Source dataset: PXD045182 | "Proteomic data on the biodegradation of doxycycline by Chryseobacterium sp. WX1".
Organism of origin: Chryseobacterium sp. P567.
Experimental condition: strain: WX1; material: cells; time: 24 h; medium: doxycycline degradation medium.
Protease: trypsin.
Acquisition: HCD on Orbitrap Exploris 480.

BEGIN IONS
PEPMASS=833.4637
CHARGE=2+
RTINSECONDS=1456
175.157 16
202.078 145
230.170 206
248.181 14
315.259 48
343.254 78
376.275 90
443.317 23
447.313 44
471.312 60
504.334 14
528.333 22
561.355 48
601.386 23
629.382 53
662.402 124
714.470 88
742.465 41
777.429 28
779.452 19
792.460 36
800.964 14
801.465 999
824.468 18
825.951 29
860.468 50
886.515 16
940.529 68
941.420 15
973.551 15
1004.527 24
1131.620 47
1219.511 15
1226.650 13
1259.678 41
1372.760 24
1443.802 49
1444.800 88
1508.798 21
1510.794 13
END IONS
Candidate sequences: {"[TMT6plex]-LQGTIM[Oxidation]DTGQK[TMT6plex]": "firm"}
PTMs: a TMT 6/10/11-plex tag on the N-terminus, oxidation on M6 and a TMT 6/10/11-plex tag on K11; Theoretical neutral mass: 1664.9173 Da; Bond coverage: 10 of 10; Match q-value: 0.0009; Protein match: Signal peptidase I (lepB, A0AAD0YX54); Residues: 194-204; Measured neutral mass: 1664.913 Da; Order not shown by the fragments: none
Assignments: whole tag 230.170; a1 315.259; b1 343.254; y1 376.275; a2 443.317; b2 471.312; y2 504.334; b3 528.333; y3 561.355; a4 601.386; b4 629.382; y4 662.402; a5 714.470; b5 742.465; y5 777.429; prec-CH4SO++ 801.465; y6-CH4SO 860.468; b7-CH4SO 940.529; y7-CH4SO 973.551; b7 1004.527; y9-CH4SO 1131.620; b10-CH4SO 1226.650; y10-CH4SO 1259.678